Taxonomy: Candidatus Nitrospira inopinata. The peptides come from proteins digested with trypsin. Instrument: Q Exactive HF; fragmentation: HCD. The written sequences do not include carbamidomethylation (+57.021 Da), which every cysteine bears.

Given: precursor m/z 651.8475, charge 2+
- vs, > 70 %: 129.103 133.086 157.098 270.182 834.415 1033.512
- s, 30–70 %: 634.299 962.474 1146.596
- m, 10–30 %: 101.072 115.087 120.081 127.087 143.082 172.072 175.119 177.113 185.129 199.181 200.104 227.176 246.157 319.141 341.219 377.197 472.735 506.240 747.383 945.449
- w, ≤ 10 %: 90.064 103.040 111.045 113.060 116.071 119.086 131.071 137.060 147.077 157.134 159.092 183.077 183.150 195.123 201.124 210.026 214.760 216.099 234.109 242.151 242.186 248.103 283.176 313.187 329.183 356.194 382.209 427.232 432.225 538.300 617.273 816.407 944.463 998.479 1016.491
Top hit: [+43.0058]-ILAQSLQEMAR
Confidence: 85%
Precursor mass error: +3.3 ppm
Explained intensity: 72%
Backbone bonds with an ion: 10 of 10
Source protein: Depupylase (dop, A0A0S4L0N7)
Protein positions: 123-133
Observed mass: 1301.680 Da
Residues the ladder does not order: none
Assigned peaks: {"y1": 175.119, "y2": 246.157, "y3": 377.197, "y4": 506.240, "y5": 634.299, "y6": 747.383, "y7": 834.415, "y8": 962.474, "y9": 1033.512, "y10": 1146.596, "b1": 157.098, "b2": 270.182, "b3": 341.219, "y5-NH3": 617.273, "y7-H2O": 816.407, "y8-H2O": 944.463, "y8-NH3": 945.449, "y8-H2O(2+)": 472.735, "y9-NH3": 1016.491, "b5-H2O": 538.300, "a1": 129.103, "a2": 242.186, "internal LA-CO": 157.134, "internal LA": 185.129, "internal AQ": 200.104, "internal SL": 201.124, "internal QS": 216.099, "internal LQ": 242.151, "internal LAQ": 313.187, "internal QSL": 329.183, "immonium Q": 101.072}